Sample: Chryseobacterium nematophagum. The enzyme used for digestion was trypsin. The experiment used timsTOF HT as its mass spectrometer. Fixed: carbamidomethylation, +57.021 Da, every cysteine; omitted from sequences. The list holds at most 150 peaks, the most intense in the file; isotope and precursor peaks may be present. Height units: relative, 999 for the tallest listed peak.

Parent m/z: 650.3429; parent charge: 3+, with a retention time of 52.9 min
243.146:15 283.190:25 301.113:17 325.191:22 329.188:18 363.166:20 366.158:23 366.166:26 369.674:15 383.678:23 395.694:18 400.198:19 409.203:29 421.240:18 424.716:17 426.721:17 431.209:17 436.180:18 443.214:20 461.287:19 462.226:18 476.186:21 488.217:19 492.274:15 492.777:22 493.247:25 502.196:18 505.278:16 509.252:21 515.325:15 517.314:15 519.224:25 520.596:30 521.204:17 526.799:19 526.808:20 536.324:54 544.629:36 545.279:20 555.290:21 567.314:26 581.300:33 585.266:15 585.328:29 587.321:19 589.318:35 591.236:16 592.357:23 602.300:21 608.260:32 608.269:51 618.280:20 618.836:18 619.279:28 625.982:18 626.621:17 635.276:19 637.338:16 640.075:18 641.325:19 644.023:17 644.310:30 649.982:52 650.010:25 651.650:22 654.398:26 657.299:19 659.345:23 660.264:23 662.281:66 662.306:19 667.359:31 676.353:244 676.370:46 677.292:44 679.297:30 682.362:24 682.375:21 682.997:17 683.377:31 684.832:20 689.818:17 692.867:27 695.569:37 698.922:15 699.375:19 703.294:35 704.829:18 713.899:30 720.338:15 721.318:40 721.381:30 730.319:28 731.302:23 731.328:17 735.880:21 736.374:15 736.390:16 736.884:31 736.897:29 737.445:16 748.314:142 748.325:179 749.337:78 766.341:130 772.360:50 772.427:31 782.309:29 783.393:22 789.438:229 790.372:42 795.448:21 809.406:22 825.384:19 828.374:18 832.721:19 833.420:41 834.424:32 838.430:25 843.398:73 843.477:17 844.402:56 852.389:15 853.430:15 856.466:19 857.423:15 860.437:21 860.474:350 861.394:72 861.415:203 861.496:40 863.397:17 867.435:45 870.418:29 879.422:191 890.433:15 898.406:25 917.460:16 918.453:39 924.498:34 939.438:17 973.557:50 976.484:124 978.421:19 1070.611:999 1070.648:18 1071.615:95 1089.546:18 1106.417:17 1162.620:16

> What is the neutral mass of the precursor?
1948.007 Da, obtained as 3 × (m/z − 1.00728).

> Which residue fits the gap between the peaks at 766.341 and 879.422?
Peak-to-peak difference 113.081; matches leucine or isoleucine (L/I), residue mass 113.084.

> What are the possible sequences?
YGNTTAASIPIALSEAIEK
Probability: 0.99

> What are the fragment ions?
mz,ion
436.180,b_4
443.214,int. EAIE
519.224,b_5-H2O
526.799,y_10-H2O 2+
589.318,y_5
591.236,b_6-NH3
592.357,y_11 2+
608.269,b_6
662.281,b_7-NH3
676.353,y_6
679.297,b_7
748.325,b_8-H2O
766.341,b_8
789.438,y_7
856.466,y_17-NH3 2+
860.474,y_8
861.415,b_9-H2O
879.422,b_9
973.557,y_9
976.484,b_10
1070.611,y_10
1071.615,y_10 isotope
1089.546,b_11

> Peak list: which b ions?
b4, b6, b7, b8, b9, b10 and b11.